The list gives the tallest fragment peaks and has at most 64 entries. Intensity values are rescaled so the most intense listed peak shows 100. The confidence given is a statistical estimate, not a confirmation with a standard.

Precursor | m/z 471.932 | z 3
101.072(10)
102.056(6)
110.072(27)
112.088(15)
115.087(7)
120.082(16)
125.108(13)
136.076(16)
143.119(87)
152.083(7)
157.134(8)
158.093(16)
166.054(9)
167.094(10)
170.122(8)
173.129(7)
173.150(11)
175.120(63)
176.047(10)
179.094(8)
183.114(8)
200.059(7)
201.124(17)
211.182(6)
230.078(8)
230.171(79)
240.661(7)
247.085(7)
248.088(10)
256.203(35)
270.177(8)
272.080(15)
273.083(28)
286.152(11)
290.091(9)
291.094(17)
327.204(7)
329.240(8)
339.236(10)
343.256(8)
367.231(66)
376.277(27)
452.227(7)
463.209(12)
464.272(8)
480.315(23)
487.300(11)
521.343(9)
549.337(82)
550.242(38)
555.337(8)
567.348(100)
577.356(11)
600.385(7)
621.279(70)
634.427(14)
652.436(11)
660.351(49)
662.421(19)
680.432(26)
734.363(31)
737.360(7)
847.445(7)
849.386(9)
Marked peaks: 175.120 = y_1; 463.209 = y_3; 550.242 = y_4; 621.279 = y_5; 734.363 = y_6; 847.445 = y_7; 367.231 = b_1; 480.315 = b_2; 240.661 = b_2^2; 567.348 = b_3; 680.432 = b_4; 158.093 = y_1-NH3; 286.152 = y_2-NH3; 549.337 = b_3-H2O; 662.421 = b_4-H2O; 339.236 = a_1; 652.436 = a_4; 173.129 = internal LS-CO; 183.114 = internal LS-H2O; 201.124 = internal LS; 101.072 = imm Q; 110.072 = imm H; 112.088 = imm R-NH3; 230.171 = intact tag
Peptide call: (tmt)-HLSLLASC(cam)QR, 0.99
Theoretical neutral mass: 1412.7761 Da; Cleavages seen: 8 of 9; Neutral mass: 1412.774 Da

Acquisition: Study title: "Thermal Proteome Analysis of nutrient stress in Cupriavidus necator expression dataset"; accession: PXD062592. Material from Cupriavidus necator H16 was analysed. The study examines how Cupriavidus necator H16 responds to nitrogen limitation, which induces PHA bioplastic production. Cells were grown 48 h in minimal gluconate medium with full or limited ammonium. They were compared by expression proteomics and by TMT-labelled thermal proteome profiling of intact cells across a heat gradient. Conditions of this sample: strain: H16; material: cells. Enzyme used for proteolysis: trypsin. Spectrometer: Q Exactive. Fragment peaks have been charge-reduced to 1+ wherever their charge could be determined.